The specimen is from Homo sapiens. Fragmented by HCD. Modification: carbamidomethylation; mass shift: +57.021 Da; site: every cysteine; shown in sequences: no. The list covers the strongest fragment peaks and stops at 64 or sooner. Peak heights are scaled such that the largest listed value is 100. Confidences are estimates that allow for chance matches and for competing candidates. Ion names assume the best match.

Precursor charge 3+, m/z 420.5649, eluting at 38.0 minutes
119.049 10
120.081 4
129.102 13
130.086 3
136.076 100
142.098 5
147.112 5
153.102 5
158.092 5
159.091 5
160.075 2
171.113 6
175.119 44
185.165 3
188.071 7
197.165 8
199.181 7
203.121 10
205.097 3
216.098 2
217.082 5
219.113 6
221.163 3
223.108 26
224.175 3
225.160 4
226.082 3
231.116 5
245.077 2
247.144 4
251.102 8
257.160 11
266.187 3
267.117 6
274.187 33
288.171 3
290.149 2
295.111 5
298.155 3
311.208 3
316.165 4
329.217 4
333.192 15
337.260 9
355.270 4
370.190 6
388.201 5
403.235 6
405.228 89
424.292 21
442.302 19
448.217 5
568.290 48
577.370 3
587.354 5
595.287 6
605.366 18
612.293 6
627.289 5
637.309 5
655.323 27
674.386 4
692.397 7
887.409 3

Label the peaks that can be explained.
175.119 (y1 +R), 274.187 (y2 +V), 405.228 (y3 +M), 568.290 (y4 +Y), 655.323 (y5 +S), 355.270 (b3 +KLI), 442.302 (b4 +S), 605.366 (b5 +Y), 692.397 (b6 +S), 158.092 (y1-NH3), 257.160 (y2-NH3), 388.201 (y3-NH3), 637.309 (y5-H2O), 887.409 (y7-H2O), 224.175 (b2-H2O), 225.160 (b2-NH3), 337.260 (b3-H2O), 424.292 (b4-H2O), 587.354 (b5-H2O), 674.386 (b6-H2O), 577.370 (a5), 203.121 (int MV-CO), 223.108 (int SY-CO), 231.116 (int MV), 251.102 (int SY), 267.117 (int YM-CO), 295.111 (int YM), 136.076 (immonium Y)

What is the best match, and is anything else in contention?
* KLISYSYMVR [99%]

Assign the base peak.
m/z 136.076 is assigned as immonium Y, that is, the immonium ion of tyrosine.

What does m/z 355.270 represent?
The peak at m/z 355.270 is the ion b3, which here means the first 3 residues (KLI), charge 1+.

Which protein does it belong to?
Epoxide hydrolase 1 (EPHX1, P07099), residues 419 to 428.